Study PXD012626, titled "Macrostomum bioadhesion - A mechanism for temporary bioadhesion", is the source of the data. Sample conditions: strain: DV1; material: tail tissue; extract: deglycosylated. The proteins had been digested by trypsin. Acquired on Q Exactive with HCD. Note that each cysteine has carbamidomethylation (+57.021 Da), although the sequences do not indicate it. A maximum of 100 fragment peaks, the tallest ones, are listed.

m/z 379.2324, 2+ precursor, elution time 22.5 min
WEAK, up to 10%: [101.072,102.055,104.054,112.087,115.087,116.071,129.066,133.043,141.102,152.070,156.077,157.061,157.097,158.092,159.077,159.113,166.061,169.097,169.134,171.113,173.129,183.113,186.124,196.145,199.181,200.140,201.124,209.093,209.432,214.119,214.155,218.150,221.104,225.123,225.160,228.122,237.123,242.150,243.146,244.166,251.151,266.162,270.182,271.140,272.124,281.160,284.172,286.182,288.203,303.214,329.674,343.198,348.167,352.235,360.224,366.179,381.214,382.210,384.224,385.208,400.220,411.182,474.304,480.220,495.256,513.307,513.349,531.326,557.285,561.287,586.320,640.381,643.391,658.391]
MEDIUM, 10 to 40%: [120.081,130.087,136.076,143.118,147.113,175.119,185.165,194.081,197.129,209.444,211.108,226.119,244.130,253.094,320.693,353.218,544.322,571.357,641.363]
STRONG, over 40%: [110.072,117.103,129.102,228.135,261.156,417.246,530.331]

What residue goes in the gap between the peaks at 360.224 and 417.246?
Subtraction gives 57.022, which matches the residue mass of glycine (G) (57.021).

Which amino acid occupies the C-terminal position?
K, lysine.

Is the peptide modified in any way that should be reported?
None to report.

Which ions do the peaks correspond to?
101.072 -> immonium Q | 129.102 -> y1-H2O | 130.087 -> y1-NH3 | 147.113 -> y1 | 200.140 -> a2 | 211.108 -> b2-NH3 | 228.135 -> b2 | 243.146 -> y2-H2O | 244.130 -> y2-NH3 | 261.156 -> y2 | 270.182 -> int IGV | 271.140 -> int GVN | 343.198 -> y3-NH3 | 360.224 -> y3 | 381.214 -> b4-NH3 | 384.224 -> int IGVN | 400.220 -> y4-NH3 | 417.246 -> y4 | 513.307 -> y5-NH3 | 530.331 -> y5 | 641.363 -> y6-NH3 | 658.391 -> y6

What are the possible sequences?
{"VQIGVNK": 0.99}